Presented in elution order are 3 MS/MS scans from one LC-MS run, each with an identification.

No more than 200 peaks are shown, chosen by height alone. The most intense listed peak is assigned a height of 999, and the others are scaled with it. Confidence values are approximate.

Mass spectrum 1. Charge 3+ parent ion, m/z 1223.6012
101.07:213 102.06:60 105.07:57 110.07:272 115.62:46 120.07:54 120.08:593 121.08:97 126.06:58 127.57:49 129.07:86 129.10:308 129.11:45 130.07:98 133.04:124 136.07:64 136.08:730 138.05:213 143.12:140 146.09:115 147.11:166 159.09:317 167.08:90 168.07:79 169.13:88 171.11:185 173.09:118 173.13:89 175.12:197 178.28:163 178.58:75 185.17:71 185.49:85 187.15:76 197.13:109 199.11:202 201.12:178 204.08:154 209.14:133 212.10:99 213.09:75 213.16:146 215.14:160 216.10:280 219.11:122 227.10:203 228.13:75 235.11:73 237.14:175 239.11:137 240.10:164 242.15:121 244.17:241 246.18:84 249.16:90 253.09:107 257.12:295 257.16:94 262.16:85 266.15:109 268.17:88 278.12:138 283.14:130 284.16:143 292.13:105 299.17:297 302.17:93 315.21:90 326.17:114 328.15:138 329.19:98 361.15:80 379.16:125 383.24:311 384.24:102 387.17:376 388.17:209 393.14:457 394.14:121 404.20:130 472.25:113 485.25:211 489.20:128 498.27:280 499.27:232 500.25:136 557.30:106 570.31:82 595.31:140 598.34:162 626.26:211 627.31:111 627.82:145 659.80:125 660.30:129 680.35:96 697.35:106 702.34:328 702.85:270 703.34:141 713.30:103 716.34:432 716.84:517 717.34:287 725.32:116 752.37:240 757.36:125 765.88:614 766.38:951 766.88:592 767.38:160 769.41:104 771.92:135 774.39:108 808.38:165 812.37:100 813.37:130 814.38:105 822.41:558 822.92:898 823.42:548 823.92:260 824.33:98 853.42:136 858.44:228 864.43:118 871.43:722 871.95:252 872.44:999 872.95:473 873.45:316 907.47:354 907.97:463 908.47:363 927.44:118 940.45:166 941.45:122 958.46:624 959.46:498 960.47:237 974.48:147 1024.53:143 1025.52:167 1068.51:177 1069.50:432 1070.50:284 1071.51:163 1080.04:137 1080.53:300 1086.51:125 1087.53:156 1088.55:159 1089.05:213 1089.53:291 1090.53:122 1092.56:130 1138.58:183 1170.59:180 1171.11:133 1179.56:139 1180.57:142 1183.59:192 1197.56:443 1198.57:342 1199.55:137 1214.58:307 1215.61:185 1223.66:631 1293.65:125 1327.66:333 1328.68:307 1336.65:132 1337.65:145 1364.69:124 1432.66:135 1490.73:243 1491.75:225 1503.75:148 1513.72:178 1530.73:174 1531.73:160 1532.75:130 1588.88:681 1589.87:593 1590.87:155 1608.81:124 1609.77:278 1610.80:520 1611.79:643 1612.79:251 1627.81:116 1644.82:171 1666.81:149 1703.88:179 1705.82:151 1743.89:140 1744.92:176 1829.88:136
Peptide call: YNDLGEEHFRGLVLVAFSQYLQQSPFEDHVK via the M+3 peak, 85%
Theoretical neutral mass: 3664.7950 Da
Bond coverage: 22 of 30
Precursor neutral mass: 3667.782 Da (M+3 peak)
Assigned peaks: 101.07: Imm-Q, 102.06: Imm-E, 110.07: Imm-H, 120.08: Imm-F, 121.08: Imm-F M+1, 129.10: y1-H2O, 136.08: Imm-Y, 147.11: y1, 246.18: y2, 278.12: b2, 361.15: int SQY-H2O, 379.16: int SQY, 383.24: y3, 384.24: y3 M+1, 393.14: b3, 394.14: b3 M+1, 489.20: b4-NH3, 498.27: y4, 626.26: int PFEDH, 627.31: y5, 659.80: b11 2+, 660.30: b11 2+ M+1, 716.34: b12 2+, 716.84: b12 2+ M+1, 717.34: b12 2+ M+2, 757.36: y6-NH3, 765.88: b13 2+, 766.38: b13 2+ M+1, 766.88: b13 2+ M+2, 767.38: b13 2+ M+3, 774.39: y6, 822.41: b14 2+, 822.92: b14 2+ M+1, 823.42: b14 2+ M+2, 823.92: b14 2+ M+3, 853.42: y14 2+, 871.43: y7, 871.95: b15 2+, 872.44: b15 2+ M+1, 872.95: b15 2+ M+2, 873.45: b15 2+ M+3, 907.47: b16 2+, 907.97: b16 2+ M+1, 908.47: b16 2+ M+2, 940.45: y8-H2O, 941.45: y8-H2O M+1, 958.46: y8, 959.46: y8 M+1, 960.47: y8 M+2, 1024.53: b18 2+, 1068.51: y9-H2O, 1069.50: y9-NH3, 1070.50: y9-NH3 M+1, 1071.51: y9-NH3 M+2, 1080.04: b19-NH3 2+, 1080.53: b19-NH3 2+ M+1, 1086.51: y9, 1088.55: b19 2+, 1089.05: b19 2+ M+1, 1197.56: y10-NH3, 1198.57: y10-NH3 M+1, 1214.58: y10, 1327.66: y11, 1328.68: y11 M+1, 1490.73: y12, 1513.72: b13-NH3, 1530.73: b13, 1531.73: b13 M+1, 1705.82: y14

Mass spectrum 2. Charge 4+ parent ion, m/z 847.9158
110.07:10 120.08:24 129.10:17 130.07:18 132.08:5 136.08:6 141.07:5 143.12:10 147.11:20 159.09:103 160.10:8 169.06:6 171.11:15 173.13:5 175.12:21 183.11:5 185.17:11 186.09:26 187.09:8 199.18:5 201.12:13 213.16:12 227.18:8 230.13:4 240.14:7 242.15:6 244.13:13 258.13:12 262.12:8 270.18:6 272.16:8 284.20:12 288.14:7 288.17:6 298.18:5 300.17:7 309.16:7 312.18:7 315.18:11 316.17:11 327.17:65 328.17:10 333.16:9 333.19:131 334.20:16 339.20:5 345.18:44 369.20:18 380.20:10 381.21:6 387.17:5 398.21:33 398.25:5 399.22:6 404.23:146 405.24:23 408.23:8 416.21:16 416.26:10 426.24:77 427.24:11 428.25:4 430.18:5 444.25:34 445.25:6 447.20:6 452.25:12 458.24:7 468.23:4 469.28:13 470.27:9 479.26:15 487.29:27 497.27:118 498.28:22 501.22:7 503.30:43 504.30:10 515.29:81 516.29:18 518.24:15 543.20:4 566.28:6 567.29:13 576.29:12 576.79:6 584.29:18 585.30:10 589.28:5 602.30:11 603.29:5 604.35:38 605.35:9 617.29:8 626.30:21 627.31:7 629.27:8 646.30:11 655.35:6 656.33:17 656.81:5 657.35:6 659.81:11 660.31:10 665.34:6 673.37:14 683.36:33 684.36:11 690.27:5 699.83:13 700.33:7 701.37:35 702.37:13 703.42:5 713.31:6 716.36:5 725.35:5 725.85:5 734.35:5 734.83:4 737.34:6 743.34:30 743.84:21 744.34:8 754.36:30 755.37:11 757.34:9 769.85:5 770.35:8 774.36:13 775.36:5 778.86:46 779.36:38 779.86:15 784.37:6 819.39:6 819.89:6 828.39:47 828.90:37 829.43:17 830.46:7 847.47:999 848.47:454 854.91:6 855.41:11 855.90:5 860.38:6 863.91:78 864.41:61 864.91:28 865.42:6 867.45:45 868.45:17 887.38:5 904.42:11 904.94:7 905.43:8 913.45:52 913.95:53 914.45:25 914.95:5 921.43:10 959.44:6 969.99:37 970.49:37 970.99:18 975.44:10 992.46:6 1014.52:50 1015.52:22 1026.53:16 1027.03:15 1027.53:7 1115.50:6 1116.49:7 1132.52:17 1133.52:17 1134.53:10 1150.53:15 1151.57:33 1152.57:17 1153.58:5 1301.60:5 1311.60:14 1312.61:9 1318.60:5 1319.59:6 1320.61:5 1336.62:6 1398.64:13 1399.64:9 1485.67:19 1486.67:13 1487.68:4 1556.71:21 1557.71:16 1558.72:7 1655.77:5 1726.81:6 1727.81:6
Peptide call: ANFNAQQFAGTWLLVAVASSC(+57.02)HFLQEQGHR via the M+1 peak, 99%
Theoretical neutral mass: 3386.6367 Da
Bond coverage: 26 of 29
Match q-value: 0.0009
Precursor neutral mass: 3387.634 Da (M+1 peak)
Assigned peaks: 110.07: Imm-H, 120.08: Imm-F, 143.12: int VA-CO, 159.09: Imm-W, 160.10: Imm-W M+1, 169.06: b2-NH3, 171.11: int VA, 175.12: y1, 185.17: int LV-CO, 186.09: b2, 199.18: int LL-CO, 213.16: int LV, 227.18: int LL, 242.15: int LQ, 262.12: int NF, 270.18: int VAV, 284.20: int LVA, 288.14: int TW, 300.17: int WL, 312.18: y2, 333.16: b3, 345.18: int VASS, 369.20: y3, 430.18: b4-NH3, 447.20: b4, 458.24: int GTWL, 518.24: b5, 576.29: y9 2+, 576.79: y9 2+ M+1, 626.30: y5, 627.31: y5 M+1, 629.27: b6-NH3, 646.30: b6, 699.83: y11 2+, 700.33: y11 2+ M+1, 734.83: y12-NH3 2+, 737.34: y6-NH3, 743.34: y12 2+, 743.84: y12 2+ M+1, 744.34: y12 2+ M+2, 754.36: y6, 755.37: y6 M+1, 757.34: b7-NH3, 769.85: y13-H2O 2+, 770.35: y13-NH3 2+, 774.36: b7, 775.36: b7 M+1, 778.86: y13 2+, 779.36: y13 2+ M+1, 779.86: y13 2+ M+2, 819.39: y14-H2O 2+, 819.89: y14-H2O 2+ M+1, 828.39: y14 2+, 828.90: y14 2+ M+1, 854.91: y15-H2O 2+, 855.41: y15-NH3 2+, 855.90: y15-NH3 2+ M+1, 863.91: y15 2+, 864.41: y15 2+ M+1, 864.91: y15 2+ M+2, 865.42: y15 2+ M+3, 867.45: y7, 868.45: y7 M+1, 904.94: y16-NH3 2+, 913.45: y16 2+, 913.95: y16 2+ M+1, 914.45: y16 2+ M+2, 914.95: y16 2+ M+3, 921.43: b8, 969.99: y17 2+, 970.49: y17 2+ M+1, 970.99: y17 2+ M+2, 975.44: b9-NH3, 992.46: b9, 1014.52: y8, 1015.52: y8 M+1, 1026.53: y18 2+, 1027.03: y18 2+ M+1, 1027.53: y18 2+ M+2, 1132.52: b11-H2O, 1133.52: b11-H2O M+1, 1134.53: b11-H2O M+2, 1150.53: b11, 1151.57: y9, 1152.57: y9 M+1, 1153.58: y9 M+2, 1311.60: y10, 1312.61: y10 M+1, 1318.60: b12-H2O, 1319.59: b12-NH3, 1336.62: b12, 1398.64: y11, 1399.64: y11 M+1, 1485.67: y12, 1486.67: y12 M+1, 1487.68: y12 M+2, 1556.71: y13, 1557.71: y13 M+1, 1558.72: y13 M+2, 1655.77: y14, 1726.81: y15, 1727.81: y15 M+1

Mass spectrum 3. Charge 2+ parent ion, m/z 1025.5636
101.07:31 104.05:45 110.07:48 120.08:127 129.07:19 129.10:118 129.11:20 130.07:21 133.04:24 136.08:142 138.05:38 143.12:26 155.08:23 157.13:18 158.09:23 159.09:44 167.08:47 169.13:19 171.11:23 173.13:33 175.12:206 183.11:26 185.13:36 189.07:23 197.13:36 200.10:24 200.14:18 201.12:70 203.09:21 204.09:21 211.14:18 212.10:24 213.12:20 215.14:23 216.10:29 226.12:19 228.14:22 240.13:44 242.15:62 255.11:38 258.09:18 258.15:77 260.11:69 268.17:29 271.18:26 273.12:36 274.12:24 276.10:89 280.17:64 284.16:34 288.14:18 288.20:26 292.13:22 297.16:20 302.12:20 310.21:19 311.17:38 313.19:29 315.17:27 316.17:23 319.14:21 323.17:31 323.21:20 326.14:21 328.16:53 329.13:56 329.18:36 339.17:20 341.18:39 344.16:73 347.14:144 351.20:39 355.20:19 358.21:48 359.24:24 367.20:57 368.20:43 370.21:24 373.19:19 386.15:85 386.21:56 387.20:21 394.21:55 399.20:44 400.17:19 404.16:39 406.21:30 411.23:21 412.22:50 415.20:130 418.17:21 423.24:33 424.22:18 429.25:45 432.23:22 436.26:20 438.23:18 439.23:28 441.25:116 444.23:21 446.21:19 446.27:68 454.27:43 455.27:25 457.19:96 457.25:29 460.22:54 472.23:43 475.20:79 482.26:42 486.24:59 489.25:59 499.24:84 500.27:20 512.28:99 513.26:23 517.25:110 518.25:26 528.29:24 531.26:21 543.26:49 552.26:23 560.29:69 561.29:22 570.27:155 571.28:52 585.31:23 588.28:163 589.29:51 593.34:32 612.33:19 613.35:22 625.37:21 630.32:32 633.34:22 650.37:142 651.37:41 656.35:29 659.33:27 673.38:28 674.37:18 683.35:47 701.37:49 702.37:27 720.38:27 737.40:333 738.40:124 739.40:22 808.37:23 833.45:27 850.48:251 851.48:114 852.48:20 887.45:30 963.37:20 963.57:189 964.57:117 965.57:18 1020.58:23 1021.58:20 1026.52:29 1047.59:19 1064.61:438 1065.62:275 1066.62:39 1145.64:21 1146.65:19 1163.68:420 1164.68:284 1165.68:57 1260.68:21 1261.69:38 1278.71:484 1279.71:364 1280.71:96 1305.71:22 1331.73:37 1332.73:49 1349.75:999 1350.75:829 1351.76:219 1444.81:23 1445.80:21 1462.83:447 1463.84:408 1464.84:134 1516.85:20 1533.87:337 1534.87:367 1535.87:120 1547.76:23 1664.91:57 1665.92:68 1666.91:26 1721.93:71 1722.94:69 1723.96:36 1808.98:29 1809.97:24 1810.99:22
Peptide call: AGLSGMAIADVTLLSGFSALR, 90%
Theoretical neutral mass: 2049.0929 Da
Precursor mass error: +9.6 ppm
Bond coverage: 19 of 20
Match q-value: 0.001
Precursor neutral mass: 2049.113 Da
Assigned peaks: 101.07: a2, 104.05: Imm-M, 120.08: Imm-F, 129.07: b2, 129.11: Imm-R, 143.12: int GL-CO, 157.13: int AI-CO, 158.09: y1-NH3, 171.11: int GL, 173.13: int LS-CO, 175.12: y1, 183.11: int LS-H2O, 185.13: int AI, 189.07: int GM, 197.13: int TL-H2O, 201.12: int LS, 203.09: int MA, 215.14: int TL, 240.13: int GLS-H2O, 242.15: b3, 258.09: int SGM-H2O, 258.15: int GLS, 260.11: int GMA, 271.18: y2-NH3, 274.12: int SGF-H2O, 276.10: int SGM, 288.20: y2, 292.13: int SGF, 311.17: b4-H2O, 315.17: int GLSG, 316.17: int MAI, 329.18: b4, 347.14: int SGMA, 358.21: a5, 359.24: y3, 368.20: b5-H2O, 373.19: int GMAI, 386.21: b5, 429.25: y4-NH3, 446.27: y4, 489.25: a6, 499.24: b6-H2O, 517.25: b6, 518.25: b6 M+1, 560.29: a7, 570.27: b7-H2O, 571.28: b7-H2O M+1, 588.28: b7, 589.29: b7 M+1, 593.34: y5, 633.34: y6-NH3, 650.37: y6, 651.37: y6 M+1, 673.38: a8, 683.35: b8-H2O, 701.37: b8, 702.37: b8 M+1, 720.38: y7-NH3, 737.40: y7, 738.40: y7 M+1, 739.40: y7 M+2, 833.45: y8-NH3, 850.48: y8, 851.48: y8 M+1, 852.48: y8 M+2, 963.57: y9, 964.57: y9 M+1, 965.57: y9 M+2, 1047.59: y10-NH3, 1064.61: y10, 1065.62: y10 M+1, 1066.62: y10 M+2, 1163.68: y11, 1164.68: y11 M+1, 1165.68: y11 M+2, 1261.69: y12-NH3, 1278.71: y12, 1279.71: y12 M+1, 1280.71: y12 M+2, 1331.73: y13-H2O, 1332.73: y13-NH3, 1349.75: y13, 1350.75: y13 M+1, 1351.76: y13 M+2, 1462.83: y14, 1463.84: y14 M+1, 1464.84: y14 M+2, 1516.85: y15-NH3, 1533.87: y15, 1534.87: y15 M+1, 1535.87: y15 M+2, 1664.91: y16, 1665.92: y16 M+1, 1666.91: y16 M+2, 1721.93: y17, 1722.94: y17 M+1, 1723.96: y17 M+2, 1808.98: y18, 1809.97: y18 M+1

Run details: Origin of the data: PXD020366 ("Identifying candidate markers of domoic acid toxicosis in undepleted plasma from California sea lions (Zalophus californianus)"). Species of origin: Zalophus californianus. Re-analysis of undepleted plasma from California sea lions with or without chronic domoic acid toxicosis, to find candidate protein markers of the disease. 31 plasma samples (14 with toxicosis, 17 without) were analysed in randomized order by label-free shotgun proteomics, with a pooled sample as technical replicate. Experimental condition: material: plasma, undepleted. Digestion was done with trypsin. What were the spectra measured on? Orbitrap Fusion Lumos.